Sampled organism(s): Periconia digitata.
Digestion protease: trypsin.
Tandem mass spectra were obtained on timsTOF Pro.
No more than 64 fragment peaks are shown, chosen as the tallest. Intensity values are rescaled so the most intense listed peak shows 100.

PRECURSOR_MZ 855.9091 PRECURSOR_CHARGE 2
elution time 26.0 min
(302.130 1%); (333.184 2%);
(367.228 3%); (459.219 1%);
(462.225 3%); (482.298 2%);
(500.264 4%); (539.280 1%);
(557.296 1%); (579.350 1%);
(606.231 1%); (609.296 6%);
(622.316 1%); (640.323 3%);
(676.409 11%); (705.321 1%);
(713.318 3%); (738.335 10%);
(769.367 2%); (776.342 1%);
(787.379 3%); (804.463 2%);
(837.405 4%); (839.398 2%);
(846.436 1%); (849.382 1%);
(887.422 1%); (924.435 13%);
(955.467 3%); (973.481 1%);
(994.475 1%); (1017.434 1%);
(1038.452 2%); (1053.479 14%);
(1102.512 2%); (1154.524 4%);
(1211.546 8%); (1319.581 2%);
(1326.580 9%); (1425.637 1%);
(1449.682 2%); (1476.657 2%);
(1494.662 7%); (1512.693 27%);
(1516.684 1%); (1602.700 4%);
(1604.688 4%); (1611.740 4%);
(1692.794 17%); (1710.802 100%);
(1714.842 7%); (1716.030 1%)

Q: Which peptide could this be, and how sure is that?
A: VVSVDGTESVEFESAR
Estimated probability: 99%
Other possibilities: none

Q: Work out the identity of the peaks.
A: 1710.802 [precursor+], 1512.693 [y14+], 1053.479 [y9+], 924.435 [y8+], 738.335 [y6+], 1326.580 [y12+], 1211.546 [y11+], 1494.662 [y14-H2O+], 609.296 [y5+], 1611.740 [y15+], 500.264 [b5+], 837.405 [y7+], 1154.524 [y10+], 955.467 [b10-H2O+], 367.228 [b4-H2O+], 462.225 [y4+], 640.323 [b7-H2O+], 713.318 [y13++], 787.379 [b8+], 769.367 [b8-H2O+], 333.184 [y3+], 1102.512 [b11+], 539.280 [b6-H2O+], 302.130 [internal SVD], 973.481 [b10+], 557.296 [b6+], 1425.637 [y13+]